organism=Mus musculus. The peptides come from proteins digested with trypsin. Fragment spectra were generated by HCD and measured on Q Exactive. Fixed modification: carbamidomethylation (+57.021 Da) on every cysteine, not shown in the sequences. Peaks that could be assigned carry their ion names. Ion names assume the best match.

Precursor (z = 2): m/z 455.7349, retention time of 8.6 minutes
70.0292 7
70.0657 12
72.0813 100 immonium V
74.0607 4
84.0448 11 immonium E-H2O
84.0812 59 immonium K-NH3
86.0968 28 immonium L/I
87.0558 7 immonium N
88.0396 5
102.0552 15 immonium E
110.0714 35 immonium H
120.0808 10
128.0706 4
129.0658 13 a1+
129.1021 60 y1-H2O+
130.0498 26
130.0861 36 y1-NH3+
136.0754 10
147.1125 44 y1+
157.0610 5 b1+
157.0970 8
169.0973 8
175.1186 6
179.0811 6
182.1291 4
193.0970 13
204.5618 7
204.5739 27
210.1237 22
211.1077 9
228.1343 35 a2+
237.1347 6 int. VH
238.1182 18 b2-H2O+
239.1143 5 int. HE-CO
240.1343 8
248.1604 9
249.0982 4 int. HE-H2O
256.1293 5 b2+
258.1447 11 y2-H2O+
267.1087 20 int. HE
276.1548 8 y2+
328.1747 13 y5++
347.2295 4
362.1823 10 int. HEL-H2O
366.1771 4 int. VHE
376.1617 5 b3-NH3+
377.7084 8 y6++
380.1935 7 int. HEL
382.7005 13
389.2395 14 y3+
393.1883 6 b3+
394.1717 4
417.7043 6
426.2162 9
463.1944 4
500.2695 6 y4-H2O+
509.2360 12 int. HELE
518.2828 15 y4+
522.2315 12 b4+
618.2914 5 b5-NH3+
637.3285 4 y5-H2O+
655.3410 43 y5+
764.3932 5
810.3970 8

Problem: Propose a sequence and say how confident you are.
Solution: [Acetyl]-NVHELEK
Match confidence: 0.90

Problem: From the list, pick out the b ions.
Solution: b1, b2, b3 and b4.